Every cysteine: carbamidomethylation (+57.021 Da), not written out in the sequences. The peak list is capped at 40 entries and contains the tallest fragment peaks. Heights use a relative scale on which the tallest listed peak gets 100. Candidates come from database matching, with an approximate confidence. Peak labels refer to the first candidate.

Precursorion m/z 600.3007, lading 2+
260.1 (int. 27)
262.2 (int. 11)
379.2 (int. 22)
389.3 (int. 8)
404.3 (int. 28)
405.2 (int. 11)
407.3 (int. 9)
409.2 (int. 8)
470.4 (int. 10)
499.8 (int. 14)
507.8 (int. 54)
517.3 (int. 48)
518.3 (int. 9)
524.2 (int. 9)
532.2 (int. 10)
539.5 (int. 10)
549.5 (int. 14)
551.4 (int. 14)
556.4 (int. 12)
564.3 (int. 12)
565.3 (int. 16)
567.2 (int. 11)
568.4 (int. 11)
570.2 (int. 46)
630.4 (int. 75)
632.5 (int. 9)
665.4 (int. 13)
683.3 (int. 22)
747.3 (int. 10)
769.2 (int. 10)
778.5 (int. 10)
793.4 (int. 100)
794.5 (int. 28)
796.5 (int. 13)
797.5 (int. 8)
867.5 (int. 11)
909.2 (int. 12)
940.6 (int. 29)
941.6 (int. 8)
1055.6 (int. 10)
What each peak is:
262.2 → y_2
404.3 → y_4
517.3 → y_5
630.4 → y_6
793.4 → y_7
940.6 → y_8
1055.6 → y_9
260.1 → b_3
407.3 → b_4
570.2 → b_5
683.3 → b_6
796.5 → b_7
867.5 → b_8
389.3 → b_4-H2O
665.4 → b_6-H2O
379.2 → a_4
518.3 → y_5 isotope
794.5 → y_7 isotope
797.5 → b_7 isotope
941.6 → y_8 isotope
Likeliest peptide: SGDFYILAADK
Assignment confidence: near certain
Could also be: none
Mods: none
Formula: C55H82N12O18
Theoretical neutral mass: 1198.5870 Da
Share of listed intensity explained: 67%
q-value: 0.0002
Protein: Isoleucine--tRNA ligase, mitochondrial (IARS2, A0A0B8RZH4)
Residues: 254-264
Species: Sus scrofa
Observed mass: 1198.587 Da

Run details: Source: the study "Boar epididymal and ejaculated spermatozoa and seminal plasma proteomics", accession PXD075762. Species: Sus scrofa domesticus. Recorded for this sample: strain: Pietrain; material: ejaculated spermatozoa; health: mature fertile; fraction: gel band 3; extract: SDS extraction, SDS-PAGE in-gel tryptic digest. The digestion used trypsin. Peptides were fragmented with CID and the spectra were recorded on LTQ Orbitrap Velos. Fragment tolerance: 0.5 m/z.